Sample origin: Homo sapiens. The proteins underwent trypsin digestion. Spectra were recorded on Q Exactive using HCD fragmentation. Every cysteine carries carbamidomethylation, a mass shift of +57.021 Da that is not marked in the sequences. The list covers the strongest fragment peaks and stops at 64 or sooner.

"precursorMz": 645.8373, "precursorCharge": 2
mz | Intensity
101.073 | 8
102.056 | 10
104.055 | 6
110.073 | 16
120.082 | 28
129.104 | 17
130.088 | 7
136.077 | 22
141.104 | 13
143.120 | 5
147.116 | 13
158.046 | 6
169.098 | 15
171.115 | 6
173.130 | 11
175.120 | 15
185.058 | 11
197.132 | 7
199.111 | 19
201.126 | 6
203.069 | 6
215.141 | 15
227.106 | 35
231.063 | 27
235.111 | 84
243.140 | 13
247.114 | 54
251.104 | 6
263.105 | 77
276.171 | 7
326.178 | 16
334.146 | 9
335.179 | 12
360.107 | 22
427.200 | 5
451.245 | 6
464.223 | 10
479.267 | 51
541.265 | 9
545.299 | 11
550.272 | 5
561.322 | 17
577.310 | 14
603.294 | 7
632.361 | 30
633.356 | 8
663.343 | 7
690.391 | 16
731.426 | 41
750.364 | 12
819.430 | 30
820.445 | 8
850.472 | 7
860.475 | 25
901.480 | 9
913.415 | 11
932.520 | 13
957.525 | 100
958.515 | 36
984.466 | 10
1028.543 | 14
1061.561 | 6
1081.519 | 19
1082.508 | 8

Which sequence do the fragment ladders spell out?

Precursor at m/z 645.8373 and 2+, hence neutral mass 1289.660 Da.

y ions read from the C-terminal end; the starting point is water plus a proton (19.018):
y1 175.120: +156.102 = R
y2 276.171: +101.051 = T
y4 561.322: +285.151 = tentatively E + R, or V + W, order unknown
y5 632.361: +71.039 = A
y6 731.426: +99.065 = V
y7 860.475: +129.049 = E
y8 957.525: +97.050 = P
y9 1028.543: +71.018 = A
MH+ exceeds the last y ion by 262.12, corresponding to tentatively V + Y, order unknown

Take a proton (1.007) as the start and read the b series from the N-terminus:
b2 263.105: +262.098 = tentatively D + F, or M + M, order unknown
b3 334.146: +71.041 = A

So far the sequence reads {262.098}APEVA{285.151}TR, with masses in place of the unread parts.

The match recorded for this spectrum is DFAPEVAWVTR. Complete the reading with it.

262.098: DF, 262.095 by calculation
285.151: WV, 285.148 by calculation
Peptide mass: 1289.640 Da (calculated).

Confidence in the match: firm, 99%
Peak identities: 102.056 -> Imm-E, 120.082 -> Imm-F, 141.104 -> int(AP-CO), 143.120 -> int(VA-CO), 169.098 -> int(AP), 171.115 -> int(VA), 173.130 -> int(VT-CO), 175.120 -> y1, 199.111 -> int(PE-CO), 201.126 -> int(VT), 227.106 -> int(PE), 235.111 -> a2, 263.105 -> b2, 276.171 -> y2, 334.146 -> b3, 479.267 -> y8++, 561.322 -> y4, 632.361 -> y5, 731.426 -> y6, 860.475 -> y7, 957.525 -> y8, 1028.543 -> y9